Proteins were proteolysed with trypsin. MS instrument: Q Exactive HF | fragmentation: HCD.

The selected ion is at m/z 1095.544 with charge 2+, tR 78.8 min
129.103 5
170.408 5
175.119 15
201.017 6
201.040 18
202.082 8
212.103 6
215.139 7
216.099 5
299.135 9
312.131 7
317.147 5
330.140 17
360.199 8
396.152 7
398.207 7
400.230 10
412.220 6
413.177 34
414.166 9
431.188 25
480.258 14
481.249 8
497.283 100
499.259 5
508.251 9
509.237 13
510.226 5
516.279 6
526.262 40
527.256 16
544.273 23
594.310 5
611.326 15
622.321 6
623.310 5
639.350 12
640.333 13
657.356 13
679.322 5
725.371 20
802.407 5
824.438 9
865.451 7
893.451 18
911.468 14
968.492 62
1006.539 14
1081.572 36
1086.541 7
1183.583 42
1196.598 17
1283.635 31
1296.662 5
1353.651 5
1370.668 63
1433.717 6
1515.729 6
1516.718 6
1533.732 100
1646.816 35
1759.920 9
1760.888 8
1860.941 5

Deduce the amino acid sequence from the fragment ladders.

The precursor is at m/z 1095.544, its charge is 2+, and its neutral mass is 2189.073 Da.

y ladder, starting at 19.018 for water plus a proton, read from the C-terminus:
y1 175.119: +156.101 = R
y3 400.230: +225.111 = a gap that may be P + Q (this step gives no order)
y4 497.283: +97.053 = P
y5 611.326: +114.043 = N
y6 725.371: +114.045 = N
y7 824.438: +99.067 = V
y8 911.468: +87.030 = S
y9 968.492: +57.024 = G
y10 1081.572: +113.080 = L/I
y11 1196.598: +115.026 = D
y12 1283.635: +87.037 = S
y13 1370.668: +87.033 = S
y14 1533.732: +163.064 = Y
y15 1646.816: +113.084 = L/I
y17 1860.941: +214.125 = a gap that may be L/I + T (this step gives no order)
Delta mass, final y ion to intact peptide (MH+): 329.14 = a gap, left open

b ladder as read from the N-terminus, with a proton (1.007) as the base:
b2 202.082: +201.075 = a gap that may be N + S (this step gives no order)
b3 330.140: +128.058 = Q
b4 431.188: +101.048 = T
b5 544.273: +113.085 = L/I
b6 657.356: +113.083 = L/I

Result: <201.075>QTLLYSSDLGSVNNP<225.111>R, incomplete where a mass is shown. Read L as L or I.

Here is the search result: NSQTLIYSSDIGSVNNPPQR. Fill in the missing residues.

201.075 = NS (calculated 201.075)
225.111 = PQ (calculated 225.111)
The whole peptide comes to 2189.071 Da, against 2189.073 measured.

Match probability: 0.99
Interpreted peaks:
175.119	y1
400.230	y3
497.283	y4
611.326	y5
725.371	y6
824.438	y7
911.468	y8
968.492	y9
1081.572	y10
1196.598	y11
1283.635	y12
1370.668	y13
1533.732	y14
1646.816	y15
1860.941	y17
202.082	b2
330.140	b3
431.188	b4
544.273	b5
657.356	b6
480.258	y4-NH3
1353.651	y13-NH3
1515.729	y14-H2O
312.131	b3-H2O
413.177	b4-H2O
414.166	b4-NH3
526.262	b5-H2O
639.350	b6-H2O
640.333	b6-NH3
802.407	b7-H2O
516.279	a5
1086.541	p-H2O^2
212.103	internal NP
215.139	internal TL
216.099	internal SQ
299.135	internal SQT-H2O
317.147	internal SQT